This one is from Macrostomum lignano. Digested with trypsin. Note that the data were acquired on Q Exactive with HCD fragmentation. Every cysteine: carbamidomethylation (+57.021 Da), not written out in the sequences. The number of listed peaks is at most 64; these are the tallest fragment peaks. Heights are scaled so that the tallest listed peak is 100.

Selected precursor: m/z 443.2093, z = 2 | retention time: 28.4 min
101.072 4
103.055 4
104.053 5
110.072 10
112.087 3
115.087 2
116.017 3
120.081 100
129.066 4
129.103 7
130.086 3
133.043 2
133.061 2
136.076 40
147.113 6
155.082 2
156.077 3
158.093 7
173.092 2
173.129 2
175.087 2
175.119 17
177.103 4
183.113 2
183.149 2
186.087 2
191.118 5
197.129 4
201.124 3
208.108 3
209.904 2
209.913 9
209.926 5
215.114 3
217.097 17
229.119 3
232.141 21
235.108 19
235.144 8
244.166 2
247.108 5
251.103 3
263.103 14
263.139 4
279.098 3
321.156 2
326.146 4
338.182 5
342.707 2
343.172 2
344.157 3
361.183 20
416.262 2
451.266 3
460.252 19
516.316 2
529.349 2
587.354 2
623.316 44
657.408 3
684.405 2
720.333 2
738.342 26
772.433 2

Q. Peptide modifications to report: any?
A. Negative.

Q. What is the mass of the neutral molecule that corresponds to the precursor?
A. Result 884.404 Da; calc: (m/z − 1.00728) × 2.

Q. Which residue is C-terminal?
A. Arginine, written R.

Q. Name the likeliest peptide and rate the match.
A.
  FDYVEGR (very strong, 99%)

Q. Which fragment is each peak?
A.
120.08	imm F
623.32	y(5)
136.08	imm Y
738.34	y(6)
232.14	y(2)
361.18	y(3)
235.11	a(2)
460.25	y(4)
175.12	y(1)
263.10	b(2)
235.14	int. YV-CO
158.09	y(1)-NH3
263.14	int. YV
201.12	int. VE-CO
215.11	y(2)-NH3
344.16	y(3)-NH3
112.09	imm R-NH3
229.12	int. VE
251.10	int. DY-CO
279.10	int. DY
720.33	y(6)-H2O
343.17	y(3)-H2O

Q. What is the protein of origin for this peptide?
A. Aminopeptidase (A0A1I8JMB8), residues 423 to 429; it is shared, with other genes numbering 5.

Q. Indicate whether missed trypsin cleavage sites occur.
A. It has none.

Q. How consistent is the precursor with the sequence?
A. Calculated m/z: 443.2087; error: +1.4 ppm.